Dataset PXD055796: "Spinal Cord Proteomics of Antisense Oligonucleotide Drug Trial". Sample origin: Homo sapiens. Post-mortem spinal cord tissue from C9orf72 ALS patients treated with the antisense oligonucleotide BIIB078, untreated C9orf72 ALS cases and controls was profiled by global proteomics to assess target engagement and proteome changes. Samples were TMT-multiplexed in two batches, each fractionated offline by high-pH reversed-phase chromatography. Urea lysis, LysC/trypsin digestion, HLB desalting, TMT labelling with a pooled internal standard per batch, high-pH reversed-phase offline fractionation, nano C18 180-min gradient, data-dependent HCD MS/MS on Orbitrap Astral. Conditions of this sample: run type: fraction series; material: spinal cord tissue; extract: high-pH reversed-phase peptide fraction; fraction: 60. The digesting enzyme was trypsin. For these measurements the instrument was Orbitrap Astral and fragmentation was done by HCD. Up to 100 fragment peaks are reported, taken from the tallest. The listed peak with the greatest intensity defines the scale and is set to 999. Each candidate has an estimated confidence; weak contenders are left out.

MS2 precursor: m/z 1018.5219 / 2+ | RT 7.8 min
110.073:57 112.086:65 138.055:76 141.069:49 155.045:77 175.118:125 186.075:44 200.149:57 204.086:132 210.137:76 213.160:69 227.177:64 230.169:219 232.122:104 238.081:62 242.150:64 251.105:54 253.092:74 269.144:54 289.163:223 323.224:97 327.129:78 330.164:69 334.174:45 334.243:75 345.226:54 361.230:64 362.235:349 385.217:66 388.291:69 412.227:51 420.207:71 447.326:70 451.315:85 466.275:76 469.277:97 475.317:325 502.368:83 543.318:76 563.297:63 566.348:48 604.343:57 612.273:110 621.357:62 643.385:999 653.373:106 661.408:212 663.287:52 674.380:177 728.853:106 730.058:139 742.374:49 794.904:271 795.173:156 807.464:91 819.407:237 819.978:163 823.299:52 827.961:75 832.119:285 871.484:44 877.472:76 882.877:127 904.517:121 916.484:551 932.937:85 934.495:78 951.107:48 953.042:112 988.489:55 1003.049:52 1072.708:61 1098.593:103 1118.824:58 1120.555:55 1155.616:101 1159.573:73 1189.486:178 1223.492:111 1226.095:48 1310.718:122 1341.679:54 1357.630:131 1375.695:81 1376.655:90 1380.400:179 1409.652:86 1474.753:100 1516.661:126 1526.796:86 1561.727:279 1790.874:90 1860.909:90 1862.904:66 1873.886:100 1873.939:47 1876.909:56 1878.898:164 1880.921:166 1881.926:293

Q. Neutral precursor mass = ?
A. Neutral mass = 2 × (m/z − 1.00728) = 2035.029 Da.

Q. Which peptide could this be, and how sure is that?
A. (+304.21)-GIWSEGADGTDINAVAR [99%]

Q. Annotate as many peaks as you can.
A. 112.086 = immonium R-NH3, 175.118 = y1, 242.150 = AVA internal, 330.164 = TDI internal, 334.243 = a1, 345.226 = y3, 362.235 = b1, 447.326 = a2, 475.317 = b2, 643.385 = y6, 661.408 = b3, 877.472 = b5, 916.484 = y9, 934.495 = b6, 1120.555 = b8, 1159.573 = y12, 1357.630 = y14-H2O, 1561.727 = y15, 1790.874 = b15

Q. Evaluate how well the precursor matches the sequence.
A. theoretical_mz=1018.5220; error=-0.1 ppm.

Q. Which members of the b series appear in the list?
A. b1, b2, b3, b5, b6, b8 and b15.